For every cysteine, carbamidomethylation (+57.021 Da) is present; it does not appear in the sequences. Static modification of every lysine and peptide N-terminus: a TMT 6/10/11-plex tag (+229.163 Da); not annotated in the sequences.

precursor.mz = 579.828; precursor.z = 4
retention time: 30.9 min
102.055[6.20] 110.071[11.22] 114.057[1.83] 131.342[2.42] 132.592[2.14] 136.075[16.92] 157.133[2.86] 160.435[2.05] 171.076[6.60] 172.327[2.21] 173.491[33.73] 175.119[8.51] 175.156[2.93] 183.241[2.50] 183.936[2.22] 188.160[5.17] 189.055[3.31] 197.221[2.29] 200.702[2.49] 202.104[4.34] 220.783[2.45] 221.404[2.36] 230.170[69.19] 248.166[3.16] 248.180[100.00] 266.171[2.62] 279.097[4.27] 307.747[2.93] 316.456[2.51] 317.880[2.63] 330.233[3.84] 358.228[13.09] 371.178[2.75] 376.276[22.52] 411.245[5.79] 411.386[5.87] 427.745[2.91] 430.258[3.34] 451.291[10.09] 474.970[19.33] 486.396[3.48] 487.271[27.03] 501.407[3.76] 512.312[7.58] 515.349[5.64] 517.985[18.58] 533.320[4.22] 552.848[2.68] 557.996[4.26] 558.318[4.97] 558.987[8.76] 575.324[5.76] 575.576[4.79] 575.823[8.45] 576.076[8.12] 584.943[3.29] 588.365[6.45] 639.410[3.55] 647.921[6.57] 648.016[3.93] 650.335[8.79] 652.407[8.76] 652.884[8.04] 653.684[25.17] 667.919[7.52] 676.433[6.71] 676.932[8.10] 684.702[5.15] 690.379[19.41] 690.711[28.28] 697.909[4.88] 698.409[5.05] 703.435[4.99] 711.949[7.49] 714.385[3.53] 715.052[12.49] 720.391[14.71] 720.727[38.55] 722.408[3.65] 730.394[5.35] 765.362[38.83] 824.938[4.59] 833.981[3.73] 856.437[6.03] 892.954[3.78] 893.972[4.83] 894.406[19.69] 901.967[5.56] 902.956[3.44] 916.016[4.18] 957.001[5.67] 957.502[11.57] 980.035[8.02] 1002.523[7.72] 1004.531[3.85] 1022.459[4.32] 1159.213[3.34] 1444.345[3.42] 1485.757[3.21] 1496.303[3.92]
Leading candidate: QEADEATLARLDLERK, speculative, 35% / something unlisted, fair, 65%
Annotation:
- 376.28: y1
- 980.04: y15(2+)
- 653.68: y15(3+)
- 358.23: b1
- 487.27: b2
- 714.39: b11(2+)
- 892.95: b14(2+)
- 515.35: y2-NH3
- 330.23: a1
- 575.32: p-H2O(4+)
- 575.58: p-NH3(4+)
- 102.06: immonium E
- 230.17: whole tag
- 575.82: p-NH3(4+)+i
- 576.08: p-NH3(4+)+2i

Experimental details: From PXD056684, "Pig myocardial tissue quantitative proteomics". Sample species: Sus scrofa domesticus. Recorded for this sample: strain: Large White; material: myocardial tissue. Peptides were produced with trypsin as the protease. These are HCD spectra acquired on Orbitrap Fusion.